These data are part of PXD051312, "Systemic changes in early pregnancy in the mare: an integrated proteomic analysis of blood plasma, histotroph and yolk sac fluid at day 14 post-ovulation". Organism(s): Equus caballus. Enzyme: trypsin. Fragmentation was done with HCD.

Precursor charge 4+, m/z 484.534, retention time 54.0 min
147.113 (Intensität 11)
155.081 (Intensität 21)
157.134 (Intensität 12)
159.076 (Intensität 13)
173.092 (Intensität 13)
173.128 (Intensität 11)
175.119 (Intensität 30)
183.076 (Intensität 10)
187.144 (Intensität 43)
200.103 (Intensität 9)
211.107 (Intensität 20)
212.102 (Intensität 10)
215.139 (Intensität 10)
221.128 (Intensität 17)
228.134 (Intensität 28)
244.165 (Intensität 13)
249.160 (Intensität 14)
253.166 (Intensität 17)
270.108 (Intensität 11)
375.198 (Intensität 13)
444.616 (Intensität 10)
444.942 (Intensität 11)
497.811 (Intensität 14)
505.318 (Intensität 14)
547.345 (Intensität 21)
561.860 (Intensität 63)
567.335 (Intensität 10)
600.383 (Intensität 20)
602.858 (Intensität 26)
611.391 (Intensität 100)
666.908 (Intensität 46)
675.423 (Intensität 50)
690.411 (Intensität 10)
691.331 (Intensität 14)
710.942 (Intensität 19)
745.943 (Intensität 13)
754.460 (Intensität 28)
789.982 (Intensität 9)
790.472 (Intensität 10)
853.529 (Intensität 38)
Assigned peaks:
- y1, 147.113
- internal PG, 155.081
- internal AS, 159.076
- internal AQ, 200.103
- b2-NH3, 211.107
- b2, 228.134
- y2, 244.165
- y9^2, 505.318
- y10^2, 561.860
- y5, 600.383
- y11^2, 611.391
- y12-NH3^2, 666.908
- y12^2, 675.423
- y13^2, 710.942
- y14-NH3^2, 745.943
- y14^2, 754.460
- y15^2, 789.982
- y8, 853.529
Interpretation: VQEASAQVLRPGVSLRPK [almost certain, 99%]
Elemental formula: C84H147N27O25; Calculated monoisotopic mass: 1934.1061 Da; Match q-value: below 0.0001; Source protein: Alpha-1-B glycoprotein (A1BG, F6VJR6); Protein positions: 217-234; Protein's organism: Equus caballus